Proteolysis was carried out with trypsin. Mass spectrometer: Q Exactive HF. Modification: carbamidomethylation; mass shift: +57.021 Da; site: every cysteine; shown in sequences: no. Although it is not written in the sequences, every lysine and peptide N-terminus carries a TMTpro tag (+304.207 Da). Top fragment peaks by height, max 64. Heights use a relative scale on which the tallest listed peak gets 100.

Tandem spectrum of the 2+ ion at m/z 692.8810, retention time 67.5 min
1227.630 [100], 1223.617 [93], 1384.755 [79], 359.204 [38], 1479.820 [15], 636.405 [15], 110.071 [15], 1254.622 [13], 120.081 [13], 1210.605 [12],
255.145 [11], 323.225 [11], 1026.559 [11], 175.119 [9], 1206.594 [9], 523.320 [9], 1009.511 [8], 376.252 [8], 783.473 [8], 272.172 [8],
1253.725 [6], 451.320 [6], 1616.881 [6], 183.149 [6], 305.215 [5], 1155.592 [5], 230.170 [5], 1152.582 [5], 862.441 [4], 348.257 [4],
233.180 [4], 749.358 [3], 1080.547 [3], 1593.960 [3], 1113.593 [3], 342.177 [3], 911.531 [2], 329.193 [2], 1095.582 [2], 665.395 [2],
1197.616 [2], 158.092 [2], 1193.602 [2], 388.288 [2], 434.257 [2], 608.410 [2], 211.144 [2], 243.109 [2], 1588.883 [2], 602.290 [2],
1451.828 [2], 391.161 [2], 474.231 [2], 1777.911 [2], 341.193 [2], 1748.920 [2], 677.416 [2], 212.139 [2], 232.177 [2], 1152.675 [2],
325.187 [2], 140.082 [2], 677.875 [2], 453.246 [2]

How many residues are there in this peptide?
Length: 9 residues.

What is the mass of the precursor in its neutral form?
1383.747 Da, where the mass equals 2 times (m/z − 1.00728).

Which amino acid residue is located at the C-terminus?
Arginine, i.e. R.

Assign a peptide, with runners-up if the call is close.
AFLFQDSPR
Conf.: 0.99
Next best: none found

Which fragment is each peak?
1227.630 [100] none, 1223.617 [93] none, 1384.755 [79] parent, 359.204 [38] y3, 1479.820 [15] none, 636.405 [15] b3, 110.071 [15] none, 1254.622 [13] none, 120.081 [13] Imm-F, 1210.605 [12] none,
255.145 [11] y2-17, 323.225 [11] none, 1026.559 [11] b6, 175.119 [9] y1, 1206.594 [9] none, 523.320 [9] b2, 1009.511 [8] y8, 376.252 [8] b1, 783.473 [8] b4, 272.172 [8] y2,
1253.725 [6] none, 451.320 [6] none, 1616.881 [6] none, 183.149 [6] none, 305.215 [5] tag ion, 1155.592 [5] none, 230.170 [5] none, 1152.582 [5] none, 862.441 [4] y7, 348.257 [4] a1,
233.180 [4] none, 749.358 [3] y6, 1080.547 [3] none, 1593.960 [3] none, 1113.593 [3] b7, 342.177 [3] y3-17, 911.531 [2] b5, 329.193 [2] none, 1095.582 [2] b7-18, 665.395 [2] none,
1197.616 [2] none, 158.092 [2] y1-17, 1193.602 [2] none, 388.288 [2] none, 434.257 [2] none, 608.410 [2] a3, 211.144 [2] none, 243.109 [2] none, 1588.883 [2] none, 602.290 [2] y5,
1451.828 [2] none, 391.161 [2] internal FQD, 474.231 [2] y4, 1777.911 [2] none, 341.193 [2] y3-18, 1748.920 [2] none, 677.416 [2] none, 212.139 [2] none, 232.177 [2] none, 1152.675 [2] none,
325.187 [2] none, 140.082 [2] none, 677.875 [2] none, 453.246 [2] none

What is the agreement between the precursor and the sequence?
Calculation gives m/z 692.8808, hence an error of +0.2 ppm.

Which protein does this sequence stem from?
Protein kinase C-binding protein NELL2 (Nell2, Q62918), residues 60 to 68; number of other genes with the same peptide: 1.

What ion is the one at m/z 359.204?
The identity of the m/z 359.204 peak is y3: the last 3 residues (SPR), charge 1+.

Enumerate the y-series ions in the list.
y1, y2, y3, y4, y5, y6, y7 and y8.